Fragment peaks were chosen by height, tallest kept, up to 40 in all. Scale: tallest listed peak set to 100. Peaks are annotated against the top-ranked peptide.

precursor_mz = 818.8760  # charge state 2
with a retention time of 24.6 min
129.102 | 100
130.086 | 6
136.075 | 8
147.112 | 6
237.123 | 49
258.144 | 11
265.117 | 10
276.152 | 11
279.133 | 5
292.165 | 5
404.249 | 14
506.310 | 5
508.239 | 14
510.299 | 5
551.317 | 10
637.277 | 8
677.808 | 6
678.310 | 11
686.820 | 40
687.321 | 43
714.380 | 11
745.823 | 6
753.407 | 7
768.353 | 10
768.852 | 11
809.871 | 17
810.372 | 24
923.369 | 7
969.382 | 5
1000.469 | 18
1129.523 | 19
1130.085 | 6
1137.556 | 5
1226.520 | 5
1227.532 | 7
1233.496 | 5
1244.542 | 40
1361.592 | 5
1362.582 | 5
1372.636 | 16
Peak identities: 147.112 -> y1, 276.152 -> y2, 404.249 -> y3, 551.317 -> y4, 714.380 -> y5, 1000.469 -> y8, 1129.523 -> y9, 1244.542 -> y10, 1372.636 -> y11, 686.820 -> y11²⁺, 768.353 -> y12²⁺, 265.117 -> b2, 508.239 -> b4, 637.277 -> b5, 923.369 -> b8, 1233.496 -> b10, 1361.592 -> b11, 745.823 -> b12²⁺, 129.102 -> y1-H2O, 130.086 -> y1-NH3, 258.144 -> y2-H2O, 1226.520 -> y10-H2O, 677.808 -> y11-H2O²⁺, 678.310 -> y11-NH3²⁺, 237.123 -> a2, 809.871 -> precursor-H2O²⁺, 810.372 -> precursor-NH3²⁺, 292.165 -> int. YK, 136.075 -> imm Y, 687.321 -> y11²⁺ 13C, 768.852 -> y12²⁺ 13C, 1227.532 -> y10-H2O 13C
Peptide: TYKDEGNDYFKEK
Match probability: 99%
PTMs: none; Formula: C73H105N17O26; Error: -2.6 ppm; Bond coverage: 10 of 12; Organism: Homo sapiens; Precursor neutral mass: 1635.737 Da

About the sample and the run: This sample is of Homo sapiens origin. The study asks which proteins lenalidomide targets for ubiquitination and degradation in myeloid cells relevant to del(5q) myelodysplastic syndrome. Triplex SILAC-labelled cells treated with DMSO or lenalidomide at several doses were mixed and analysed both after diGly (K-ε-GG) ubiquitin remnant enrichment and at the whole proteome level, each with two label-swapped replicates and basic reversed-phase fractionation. Conditions of this sample: extract: whole proteome; method: triplex SILAC (light/medium/heavy), basic reversed-phase fractionation, Q Exactive; silac mix: light lenalidomide 1 uM, medium lenalidomide 10 uM, heavy DMSO; fraction: 10. The digestion used trypsin. Fragmented using HCD.